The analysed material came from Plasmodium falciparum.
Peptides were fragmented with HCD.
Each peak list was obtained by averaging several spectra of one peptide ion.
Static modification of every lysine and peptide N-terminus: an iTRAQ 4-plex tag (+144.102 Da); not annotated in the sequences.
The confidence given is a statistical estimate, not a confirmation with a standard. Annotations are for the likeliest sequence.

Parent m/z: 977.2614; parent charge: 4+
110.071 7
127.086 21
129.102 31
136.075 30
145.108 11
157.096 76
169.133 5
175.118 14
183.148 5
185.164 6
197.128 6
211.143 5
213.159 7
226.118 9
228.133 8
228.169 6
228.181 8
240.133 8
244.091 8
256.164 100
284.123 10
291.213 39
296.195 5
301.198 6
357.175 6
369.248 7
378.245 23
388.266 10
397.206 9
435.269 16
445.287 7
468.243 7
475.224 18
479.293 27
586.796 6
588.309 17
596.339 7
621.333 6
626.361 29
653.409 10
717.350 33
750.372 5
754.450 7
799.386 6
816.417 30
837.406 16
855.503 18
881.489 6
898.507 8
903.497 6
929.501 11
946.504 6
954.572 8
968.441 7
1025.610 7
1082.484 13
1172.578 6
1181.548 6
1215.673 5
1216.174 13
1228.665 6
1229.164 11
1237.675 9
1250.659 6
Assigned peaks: 175.118 y1 | 435.269 y3 | 621.333 y5 | 750.372 y6 | 837.406 y7 | 968.441 y8 | 1082.484 y9 | 1181.548 y10 | 1229.164 y20^2+ | 475.224 b3 | 588.309 b4 | 717.350 b5 | 816.417 b6 | 929.501 b7 | 1172.578 b9 | 799.386 b6-NH3 | 296.195 int PVV | 357.175 int NEI | 445.287 int TAK | 136.075 immonium Y | 145.108 whole tag
Rank 1: SNEIEVLNEYNFLTAKPVVYLVNMSEADFIR
Confidence: 99%
Lower-ranked matches: none in contention
Modifications: only the fixed ones | Chemical formula: C172[13C]6H277N41[15N]2O53S | Explained intensity: 31% | Bond coverage: 15 of 30